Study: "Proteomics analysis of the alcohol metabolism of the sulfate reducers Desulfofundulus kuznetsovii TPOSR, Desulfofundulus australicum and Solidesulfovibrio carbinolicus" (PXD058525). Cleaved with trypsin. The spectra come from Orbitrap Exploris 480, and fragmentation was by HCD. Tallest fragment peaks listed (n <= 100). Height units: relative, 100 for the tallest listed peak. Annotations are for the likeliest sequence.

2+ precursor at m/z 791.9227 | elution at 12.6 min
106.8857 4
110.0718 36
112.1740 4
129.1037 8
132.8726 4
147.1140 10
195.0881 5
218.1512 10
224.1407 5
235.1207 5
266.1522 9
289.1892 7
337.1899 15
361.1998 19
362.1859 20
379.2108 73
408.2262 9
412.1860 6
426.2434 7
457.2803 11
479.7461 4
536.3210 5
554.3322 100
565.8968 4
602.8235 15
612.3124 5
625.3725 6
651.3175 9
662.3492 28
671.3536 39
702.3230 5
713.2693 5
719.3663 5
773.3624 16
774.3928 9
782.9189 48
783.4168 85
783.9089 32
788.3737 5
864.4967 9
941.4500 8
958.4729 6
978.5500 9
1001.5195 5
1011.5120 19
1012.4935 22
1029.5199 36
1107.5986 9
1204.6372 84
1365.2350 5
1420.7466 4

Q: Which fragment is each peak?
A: 147.1140: y1, 218.1512: y2, 289.1892: y3, 457.2803: y5, 554.3322: y6, 625.3725: y7, 864.4967: y10, 978.5500: y11, 1107.5986: y12, 1204.6372: y13, 602.8235: y13(2+), 671.3536: y14(2+), 379.2108: b3, 958.4729: b9, 479.7461: b9(2+), 1029.5199: b10, 612.3124: b12(2+), 129.1037: y1-H2O, 662.3492: y14-H2O(2+), 224.1407: b2-H2O, 361.1998: b3-H2O, 362.1859: b3-NH3, 702.3230: b6-NH3, 773.3624: b7-NH3, 941.4500: b9-NH3, 1011.5120: b10-H2O, 1012.4935: b10-NH3, 1001.5195: a10, 782.9189: p-H2O(2+), 783.4168: p-NH3(2+), 235.1207: internal-HP, 266.1522: internal-APP, 337.1899: internal-PAAP, 408.2262: internal-PPAAA, 412.1860: internal-PENA, 110.0718: imm. H

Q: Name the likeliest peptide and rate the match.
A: QLHPENAPAAPPAAAK - high

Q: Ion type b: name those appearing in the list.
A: b3, b9, b10 and b12.

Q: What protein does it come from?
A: Sec-independent protein translocase protein TatA (tatB, A0A4P6HLU2, Solidesulfovibrio carbinolicus), residues 69 to 84.

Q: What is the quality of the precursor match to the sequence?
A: Referenced to the computed m/z of 791.9204, the error is +2.8 ppm.

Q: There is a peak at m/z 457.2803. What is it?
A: Peak at m/z 457.2803, assigned y5: the last 5 residues (PAAAK), charge 1+.